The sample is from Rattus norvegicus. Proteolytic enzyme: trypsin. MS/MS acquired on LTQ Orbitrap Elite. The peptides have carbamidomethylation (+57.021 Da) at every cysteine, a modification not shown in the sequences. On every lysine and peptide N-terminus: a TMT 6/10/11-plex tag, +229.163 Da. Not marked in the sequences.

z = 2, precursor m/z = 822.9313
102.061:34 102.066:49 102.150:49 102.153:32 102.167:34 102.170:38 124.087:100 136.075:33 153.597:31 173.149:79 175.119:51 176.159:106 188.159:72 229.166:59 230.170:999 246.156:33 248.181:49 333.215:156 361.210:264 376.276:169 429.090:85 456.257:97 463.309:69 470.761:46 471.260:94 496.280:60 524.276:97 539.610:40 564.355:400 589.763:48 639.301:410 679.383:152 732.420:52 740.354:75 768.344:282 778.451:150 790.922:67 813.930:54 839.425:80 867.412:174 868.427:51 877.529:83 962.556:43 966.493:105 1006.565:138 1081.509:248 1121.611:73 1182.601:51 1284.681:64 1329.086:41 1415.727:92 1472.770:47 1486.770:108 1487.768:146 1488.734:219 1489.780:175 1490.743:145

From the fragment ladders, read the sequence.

Precursor m/z = 822.9313, charge = 2+, neutral mass = 1643.848 Da.

y-ion ladder, read starting at the C-terminus, from H2O plus a proton (19.018):
y1 376.276: +357.258 = K(+229.16)
y2 463.309: +87.033 = S
y3 564.355: +101.046 = T
y4 679.383: +115.028 = D
y5 778.451: +99.068 = V
y6 877.529: +99.078 = V
y7 1006.565: +129.036 = E
From the last y ion to the intact peptide (MH+): 638.29 = residues not identified by this step

b series | from N-terminus | start H+ (1.007):
b1 361.210: +360.203 = M with the terminal +229.16
b2 524.276: +163.066 = Y
b3 639.301: +115.025 = D
b4 768.344: +129.043 = E
b5 867.412: +99.068 = V
b7 1081.509: +214.097 = a gap that could be D + V
Gap from the last b ion to MH+ - H2O: 545.34 = residues not identified by this step

Spectrum assigned to MYDEVVDTSK (calc. 1643.848 Da).

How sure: 99%
Peak assignments: 136.08 = Y immonium | 230.17 = whole tag | 333.22 = a1 | 361.21 = b1 | 376.28 = y1 | 463.31 = y2 | 496.28 = a2 | 524.28 = b2 | 564.36 = y3 | 639.30 = b3 | 679.38 = y4 | 740.35 = a4 | 768.34 = b4 | 778.45 = y5 | 813.93 = prec-H2O^2 | 867.41 = b5 | 877.53 = y6 | 1006.57 = y7 | 1081.51 = b7